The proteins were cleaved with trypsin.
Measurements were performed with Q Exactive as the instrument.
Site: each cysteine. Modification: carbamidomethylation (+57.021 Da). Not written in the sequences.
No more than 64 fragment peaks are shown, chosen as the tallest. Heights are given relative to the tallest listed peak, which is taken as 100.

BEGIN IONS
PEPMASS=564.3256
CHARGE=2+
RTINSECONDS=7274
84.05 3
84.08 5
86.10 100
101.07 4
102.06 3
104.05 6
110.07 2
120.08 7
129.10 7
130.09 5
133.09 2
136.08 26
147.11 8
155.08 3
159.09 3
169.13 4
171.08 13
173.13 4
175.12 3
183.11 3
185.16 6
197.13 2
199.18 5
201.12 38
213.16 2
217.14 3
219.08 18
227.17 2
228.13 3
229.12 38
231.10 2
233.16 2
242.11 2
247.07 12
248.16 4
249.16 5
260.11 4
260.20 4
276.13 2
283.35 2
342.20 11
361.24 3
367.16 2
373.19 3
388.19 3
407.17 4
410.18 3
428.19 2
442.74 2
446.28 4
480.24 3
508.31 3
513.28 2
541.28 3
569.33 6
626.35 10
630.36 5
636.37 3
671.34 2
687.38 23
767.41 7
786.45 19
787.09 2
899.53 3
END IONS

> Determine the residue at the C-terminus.
K, that is, lysine.

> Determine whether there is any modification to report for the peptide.
Nope.

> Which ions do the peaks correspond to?
86.10 [Imm-L/I], 201.12 [a2], 229.12 [b2], 687.38 [y6], 786.45 [y7], 342.20 [b3], 147.11 [y1], 129.10 [y1-H2O], 185.16 [internal-IV-CO], 84.08 [Imm-K-NH3], 630.36 [y5], 199.18 [internal-LI-CO], 130.09 [y1-NH3], 260.20 [y2], 446.28 [y3], 159.09 [Imm-W], 155.08 [internal-GP], 899.53 [y8], 213.16 [internal-IV], 242.11 [internal-GPS], 428.19 [internal-GPSW], 227.17 [internal-LI]

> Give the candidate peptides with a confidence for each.
- DLIVGPSWLK, 0.99
Likely also present: DMLMQFITK (2+), giving 247.07 [b2], 248.16 [y2], 361.24 [y3], 508.31 [y4], 636.37 [y5], 767.41 [y6]